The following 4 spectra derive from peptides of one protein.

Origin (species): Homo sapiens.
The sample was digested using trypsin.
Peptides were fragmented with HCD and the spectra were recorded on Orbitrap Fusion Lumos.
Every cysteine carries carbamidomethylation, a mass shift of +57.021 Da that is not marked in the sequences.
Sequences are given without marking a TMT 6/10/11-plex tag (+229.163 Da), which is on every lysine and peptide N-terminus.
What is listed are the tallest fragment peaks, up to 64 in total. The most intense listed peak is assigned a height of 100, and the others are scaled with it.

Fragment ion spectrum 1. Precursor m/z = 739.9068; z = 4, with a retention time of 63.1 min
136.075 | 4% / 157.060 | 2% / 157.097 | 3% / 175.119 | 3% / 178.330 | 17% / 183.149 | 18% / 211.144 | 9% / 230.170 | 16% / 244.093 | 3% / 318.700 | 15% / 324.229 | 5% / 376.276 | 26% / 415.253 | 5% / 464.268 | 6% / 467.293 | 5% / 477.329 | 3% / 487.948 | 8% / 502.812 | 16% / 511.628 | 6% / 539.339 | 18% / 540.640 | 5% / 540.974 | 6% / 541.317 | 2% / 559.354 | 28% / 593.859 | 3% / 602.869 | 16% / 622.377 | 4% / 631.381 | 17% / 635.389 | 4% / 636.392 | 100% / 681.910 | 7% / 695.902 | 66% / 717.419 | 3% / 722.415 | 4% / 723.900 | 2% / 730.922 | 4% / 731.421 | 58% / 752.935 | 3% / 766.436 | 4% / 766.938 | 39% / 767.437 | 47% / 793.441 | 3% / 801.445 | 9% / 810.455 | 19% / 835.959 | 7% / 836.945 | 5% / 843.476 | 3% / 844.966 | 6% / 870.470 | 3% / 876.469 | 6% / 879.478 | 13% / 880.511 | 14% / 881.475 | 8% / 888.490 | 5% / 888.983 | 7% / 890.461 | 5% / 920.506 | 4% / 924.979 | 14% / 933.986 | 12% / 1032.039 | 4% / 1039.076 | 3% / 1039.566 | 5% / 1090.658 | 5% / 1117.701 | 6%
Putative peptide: SKSTAALSGEAASCSPIIMPYK
Confidence: firm
Marked peaks:
136.075 | 4% [immonium Y] / 157.060 | 2% [n/a] / 157.097 | 3% [n/a] / 175.119 | 3% [n/a] / 178.330 | 17% [n/a] / 183.149 | 18% [internal PI-CO] / 211.144 | 9% [internal PI] / 230.170 | 16% [cleaved tag] / 244.093 | 3% [n/a] / 318.700 | 15% [y3²⁺] / 324.229 | 5% [internal PII] / 376.276 | 26% [y1] / 415.253 | 5% [n/a] / 464.268 | 6% [n/a] / 467.293 | 5% [b5²⁺] / 477.329 | 3% [n/a] / 487.948 | 8% [n/a] / 502.812 | 16% [b6²⁺] / 511.628 | 6% [n/a] / 539.339 | 18% [y2] / 540.640 | 5% [n/a] / 540.974 | 6% [n/a] / 541.317 | 2% [n/a] / 559.354 | 28% [b7²⁺] / 593.859 | 3% [b8-H2O²⁺] / 602.869 | 16% [b8²⁺] / 622.377 | 4% [b9-H2O²⁺] / 631.381 | 17% [b9²⁺] / 635.389 | 4% [n/a] / 636.392 | 100% [y3] / 681.910 | 7% [n/a] / 695.902 | 66% [b10²⁺] / 717.419 | 3% [n/a] / 722.415 | 4% [b11-H2O²⁺] / 723.900 | 2% [n/a] / 730.922 | 4% [n/a] / 731.421 | 58% [b11²⁺] / 752.935 | 3% [n/a] / 766.436 | 4% [n/a] / 766.938 | 39% [b12²⁺] / 767.437 | 47% [y4] / 793.441 | 3% [n/a] / 801.445 | 9% [b13-H2O²⁺] / 810.455 | 19% [b13²⁺] / 835.959 | 7% [n/a] / 836.945 | 5% [n/a] / 843.476 | 3% [n/a] / 844.966 | 6% [n/a] / 870.470 | 3% [n/a] / 876.469 | 6% [n/a] / 879.478 | 13% [n/a] / 880.511 | 14% [y5] / 881.475 | 8% [n/a] / 888.490 | 5% [n/a] / 888.983 | 7% [n/a] / 890.461 | 5% [n/a] / 920.506 | 4% [n/a] / 924.979 | 14% [b15-H2O²⁺] / 933.986 | 12% [b15²⁺] / 1032.039 | 4% [n/a] / 1039.076 | 3% [n/a] / 1039.566 | 5% [n/a] / 1090.658 | 5% [y7] / 1117.701 | 6% [b7]

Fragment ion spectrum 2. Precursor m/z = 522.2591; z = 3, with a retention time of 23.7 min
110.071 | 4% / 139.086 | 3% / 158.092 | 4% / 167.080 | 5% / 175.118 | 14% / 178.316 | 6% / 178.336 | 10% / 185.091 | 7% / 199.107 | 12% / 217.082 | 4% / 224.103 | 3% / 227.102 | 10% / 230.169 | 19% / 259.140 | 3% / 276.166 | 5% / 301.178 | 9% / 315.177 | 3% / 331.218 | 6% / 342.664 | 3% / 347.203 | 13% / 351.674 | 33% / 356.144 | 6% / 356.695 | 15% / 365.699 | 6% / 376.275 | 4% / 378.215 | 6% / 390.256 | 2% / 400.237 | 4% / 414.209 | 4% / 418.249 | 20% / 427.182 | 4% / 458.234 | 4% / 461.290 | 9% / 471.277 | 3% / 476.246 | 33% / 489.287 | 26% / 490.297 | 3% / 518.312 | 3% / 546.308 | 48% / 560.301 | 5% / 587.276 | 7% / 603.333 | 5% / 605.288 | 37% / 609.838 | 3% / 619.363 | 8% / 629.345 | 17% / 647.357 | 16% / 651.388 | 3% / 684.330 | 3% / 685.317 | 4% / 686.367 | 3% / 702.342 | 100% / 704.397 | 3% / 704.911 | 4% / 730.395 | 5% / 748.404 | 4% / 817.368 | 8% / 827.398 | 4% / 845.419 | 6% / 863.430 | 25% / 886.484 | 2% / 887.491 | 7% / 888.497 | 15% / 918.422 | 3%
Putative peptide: TSAGTTDPEEATR
Confidence: firm
Marked peaks:
110.071 | 4% [n/a] / 139.086 | 3% [n/a] / 158.092 | 4% [y1-NH3] / 167.080 | 5% [n/a] / 175.118 | 14% [y1] / 178.316 | 6% [n/a] / 178.336 | 10% [n/a] / 185.091 | 7% [n/a] / 199.107 | 12% [internal PE-CO] / 217.082 | 4% [internal TD] / 224.103 | 3% [n/a] / 227.102 | 10% [internal PE] / 230.169 | 19% [cleaved tag] / 259.140 | 3% [y2-NH3] / 276.166 | 5% [y2] / 301.178 | 9% [n/a] / 315.177 | 3% [n/a] / 331.218 | 6% [b1] / 342.664 | 3% [n/a] / 347.203 | 13% [y3] / 351.674 | 33% [y6²⁺] / 356.144 | 6% [internal PEE] / 356.695 | 15% [n/a] / 365.699 | 6% [n/a] / 376.275 | 4% [n/a] / 378.215 | 6% [n/a] / 390.256 | 2% [a2] / 400.237 | 4% [b2-H2O] / 414.209 | 4% [n/a] / 418.249 | 20% [b2] / 427.182 | 4% [internal PEEA] / 458.234 | 4% [y4-H2O] / 461.290 | 9% [a3] / 471.277 | 3% [b3-H2O] / 476.246 | 33% [y4] / 489.287 | 26% [b3] / 490.297 | 3% [n/a] / 518.312 | 3% [a4] / 546.308 | 48% [b4] / 560.301 | 5% [n/a] / 587.276 | 7% [y5-H2O] / 603.333 | 5% [n/a] / 605.288 | 37% [y5] / 609.838 | 3% [n/a] / 619.363 | 8% [a5] / 629.345 | 17% [b5-H2O] / 647.357 | 16% [b5] / 651.388 | 3% [n/a] / 684.330 | 3% [y6-H2O] / 685.317 | 4% [y6-NH3] / 686.367 | 3% [n/a] / 702.342 | 100% [y6] / 704.397 | 3% [n/a] / 704.911 | 4% [n/a] / 730.395 | 5% [b6-H2O] / 748.404 | 4% [b6] / 817.368 | 8% [y7] / 827.398 | 4% [n/a] / 845.419 | 6% [b7-H2O] / 863.430 | 25% [b7] / 886.484 | 2% [n/a] / 887.491 | 7% [n/a] / 888.497 | 15% [n/a] / 918.422 | 3% [y8]

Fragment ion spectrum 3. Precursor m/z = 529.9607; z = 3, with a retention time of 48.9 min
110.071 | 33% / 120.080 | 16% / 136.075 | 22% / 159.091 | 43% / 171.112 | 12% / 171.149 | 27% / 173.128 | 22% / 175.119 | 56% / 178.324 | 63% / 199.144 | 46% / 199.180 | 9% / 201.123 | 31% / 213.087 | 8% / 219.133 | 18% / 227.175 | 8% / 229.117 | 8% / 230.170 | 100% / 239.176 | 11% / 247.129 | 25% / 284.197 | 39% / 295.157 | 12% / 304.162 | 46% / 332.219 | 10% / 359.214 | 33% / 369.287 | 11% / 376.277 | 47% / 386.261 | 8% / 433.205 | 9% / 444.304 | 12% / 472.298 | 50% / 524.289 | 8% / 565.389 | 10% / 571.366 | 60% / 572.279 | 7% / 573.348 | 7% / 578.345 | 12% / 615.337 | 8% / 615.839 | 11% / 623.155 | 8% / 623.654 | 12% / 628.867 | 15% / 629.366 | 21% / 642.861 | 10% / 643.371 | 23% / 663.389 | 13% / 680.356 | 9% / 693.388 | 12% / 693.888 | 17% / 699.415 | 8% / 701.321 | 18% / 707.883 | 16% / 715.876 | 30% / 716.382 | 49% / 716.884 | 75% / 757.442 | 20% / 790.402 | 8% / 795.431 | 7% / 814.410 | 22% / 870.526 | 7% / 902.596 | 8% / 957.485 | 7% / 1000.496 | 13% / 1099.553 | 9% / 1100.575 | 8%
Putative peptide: EIVWLEREER
Confidence: firm
Marked peaks:
110.071 | 33% [n/a] / 120.080 | 16% [n/a] / 136.075 | 22% [n/a] / 159.091 | 43% [immonium W] / 171.112 | 12% [n/a] / 171.149 | 27% [n/a] / 173.128 | 22% [n/a] / 175.119 | 56% [y1] / 178.324 | 63% [n/a] / 199.144 | 46% [n/a] / 199.180 | 9% [n/a] / 201.123 | 31% [n/a] / 213.087 | 8% [n/a] / 219.133 | 18% [n/a] / 227.175 | 8% [n/a] / 229.117 | 8% [n/a] / 230.170 | 100% [cleaved tag] / 239.176 | 11% [n/a] / 247.129 | 25% [n/a] / 284.197 | 39% [n/a] / 295.157 | 12% [y4²⁺] / 304.162 | 46% [y2] / 332.219 | 10% [n/a] / 359.214 | 33% [b1] / 369.287 | 11% [n/a] / 376.277 | 47% [n/a] / 386.261 | 8% [n/a] / 433.205 | 9% [y3] / 444.304 | 12% [a2] / 472.298 | 50% [b2] / 524.289 | 8% [p-NH3³⁺] / 565.389 | 10% [n/a] / 571.366 | 60% [b3] / 572.279 | 7% [y4-NH3] / 573.348 | 7% [n/a] / 578.345 | 12% [b7²⁺] / 615.337 | 8% [y9²⁺] / 615.839 | 11% [y9²⁺ isotope] / 623.155 | 8% [n/a] / 623.654 | 12% [n/a] / 628.867 | 15% [n/a] / 629.366 | 21% [n/a] / 642.861 | 10% [b8²⁺] / 643.371 | 23% [n/a] / 663.389 | 13% [n/a] / 680.356 | 9% [n/a] / 693.388 | 12% [n/a] / 693.888 | 17% [n/a] / 699.415 | 8% [n/a] / 701.321 | 18% [y5-NH3] / 707.883 | 16% [n/a] / 715.876 | 30% [n/a] / 716.382 | 49% [n/a] / 716.884 | 75% [n/a] / 757.442 | 20% [b4] / 790.402 | 8% [n/a] / 795.431 | 7% [n/a] / 814.410 | 22% [y6-NH3] / 870.526 | 7% [b5] / 902.596 | 8% [n/a] / 957.485 | 7% [n/a] / 1000.496 | 13% [y7-NH3] / 1099.553 | 9% [y8-NH3] / 1100.575 | 8% [n/a]

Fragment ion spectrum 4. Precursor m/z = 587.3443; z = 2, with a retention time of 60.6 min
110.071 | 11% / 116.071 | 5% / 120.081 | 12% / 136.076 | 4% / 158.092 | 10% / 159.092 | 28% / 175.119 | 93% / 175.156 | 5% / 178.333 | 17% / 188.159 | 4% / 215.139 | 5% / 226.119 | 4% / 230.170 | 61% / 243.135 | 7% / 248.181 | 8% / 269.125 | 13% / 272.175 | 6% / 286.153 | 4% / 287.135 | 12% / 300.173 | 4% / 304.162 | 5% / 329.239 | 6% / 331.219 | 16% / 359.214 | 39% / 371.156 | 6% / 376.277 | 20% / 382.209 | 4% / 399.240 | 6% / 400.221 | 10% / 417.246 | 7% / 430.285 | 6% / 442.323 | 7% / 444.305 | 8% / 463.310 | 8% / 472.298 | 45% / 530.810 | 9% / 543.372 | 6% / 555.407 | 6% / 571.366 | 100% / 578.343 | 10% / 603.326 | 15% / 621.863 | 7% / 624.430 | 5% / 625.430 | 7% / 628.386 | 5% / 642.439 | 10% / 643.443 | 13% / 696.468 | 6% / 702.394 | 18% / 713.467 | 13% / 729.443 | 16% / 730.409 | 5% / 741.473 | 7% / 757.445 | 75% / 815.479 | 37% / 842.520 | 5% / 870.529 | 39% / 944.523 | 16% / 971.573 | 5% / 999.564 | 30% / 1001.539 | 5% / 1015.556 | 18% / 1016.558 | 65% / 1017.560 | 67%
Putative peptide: EIVWLER
Confidence: firm
Marked peaks:
110.071 | 11% [n/a] / 116.071 | 5% [n/a] / 120.081 | 12% [n/a] / 136.076 | 4% [n/a] / 158.092 | 10% [y1-NH3] / 159.092 | 28% [immonium W] / 175.119 | 93% [y1] / 175.156 | 5% [n/a] / 178.333 | 17% [n/a] / 188.159 | 4% [n/a] / 215.139 | 5% [internal LE-CO] / 226.119 | 4% [n/a] / 230.170 | 61% [cleaved tag] / 243.135 | 7% [internal LE] / 248.181 | 8% [n/a] / 269.125 | 13% [n/a] / 272.175 | 6% [internal WL-CO] / 286.153 | 4% [y2-H2O] / 287.135 | 12% [y2-NH3] / 300.173 | 4% [internal WL] / 304.162 | 5% [y2] / 329.239 | 6% [n/a] / 331.219 | 16% [a1] / 359.214 | 39% [b1] / 371.156 | 6% [n/a] / 376.277 | 20% [n/a] / 382.209 | 4% [n/a] / 399.240 | 6% [internal IVW] / 400.221 | 10% [y3-NH3] / 417.246 | 7% [y3] / 430.285 | 6% [n/a] / 442.323 | 7% [n/a] / 444.305 | 8% [a2] / 463.310 | 8% [n/a] / 472.298 | 45% [b2] / 530.810 | 9% [n/a] / 543.372 | 6% [a3] / 555.407 | 6% [n/a] / 571.366 | 100% [b3] / 578.343 | 10% [p-H2O²⁺] / 603.326 | 15% [y4] / 621.863 | 7% [n/a] / 624.430 | 5% [n/a] / 625.430 | 7% [n/a] / 628.386 | 5% [n/a] / 642.439 | 10% [n/a] / 643.443 | 13% [n/a] / 696.468 | 6% [n/a] / 702.394 | 18% [y5] / 713.467 | 13% [n/a] / 729.443 | 16% [n/a] / 730.409 | 5% [n/a] / 741.473 | 7% [n/a] / 757.445 | 75% [b4] / 815.479 | 37% [y6] / 842.520 | 5% [n/a] / 870.529 | 39% [b5] / 944.523 | 16% [n/a] / 971.573 | 5% [a6] / 999.564 | 30% [b6] / 1001.539 | 5% [n/a] / 1015.556 | 18% [n/a] / 1016.558 | 65% [n/a] / 1017.560 | 67% [n/a]

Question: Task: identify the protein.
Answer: Ensconsin (MAP7, Q14244).

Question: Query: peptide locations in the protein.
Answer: EIVWLER (85-91), EIVWLEREER (85-94), SKSTAALSGEAASCSPIIMPYK (240-261), TSAGTTDPEEATR (469-481).

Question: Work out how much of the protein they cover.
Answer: 45 of its 749 residues (6%).